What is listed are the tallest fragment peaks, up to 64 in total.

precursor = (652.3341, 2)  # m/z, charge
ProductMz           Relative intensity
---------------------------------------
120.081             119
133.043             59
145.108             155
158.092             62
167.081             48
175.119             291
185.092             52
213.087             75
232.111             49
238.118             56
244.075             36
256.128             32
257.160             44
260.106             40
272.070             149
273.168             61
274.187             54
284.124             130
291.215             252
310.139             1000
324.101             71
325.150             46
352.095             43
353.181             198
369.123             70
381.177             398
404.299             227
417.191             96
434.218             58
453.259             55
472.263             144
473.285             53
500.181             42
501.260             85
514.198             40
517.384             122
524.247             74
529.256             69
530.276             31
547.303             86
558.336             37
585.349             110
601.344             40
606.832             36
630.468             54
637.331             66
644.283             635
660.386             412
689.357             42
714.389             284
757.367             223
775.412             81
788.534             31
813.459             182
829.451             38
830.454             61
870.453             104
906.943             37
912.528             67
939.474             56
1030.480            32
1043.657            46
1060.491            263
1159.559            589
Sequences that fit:
#1 [+144.1021]-VD[-18.0106]GMDILC[+57.0215]VR (85%)
Mods: an iTRAQ 4-plex tag on the N-terminus, dehydration on D2 and carbamidomethylation on C8 | Molecular formula: C52[13C]3H94N15[15N]O16S2 | Calculated mass: 1302.6546 Da | Precursor mass error: -0.7 ppm | Intensity explained: 34% | Bond coverage: 7 of 9 | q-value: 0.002 | Species: Mus musculus
Annotation:
ion	m/z
C(cam) immonium	133.043
whole tag	145.108
y1-NH3	158.092
y1	175.119
y2-NH3	257.160
y2	274.187
y3-NH3	417.191
y3	434.218
a4	501.260
b4	529.256
y4-NH3	530.276
y4	547.303
b5	644.283
y5	660.386
b6	757.367
y6	775.412
b7	870.453
b8	1030.480
y9	1060.491

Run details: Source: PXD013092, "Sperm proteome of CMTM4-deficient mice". Species of origin: Mus musculus. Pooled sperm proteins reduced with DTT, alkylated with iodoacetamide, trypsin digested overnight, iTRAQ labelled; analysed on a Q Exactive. Sample details: material: sperm; itraq mix: Cmtm4 knockout and wild type. The proteins were cleaved with trypsin. Spectra from Q Exactive.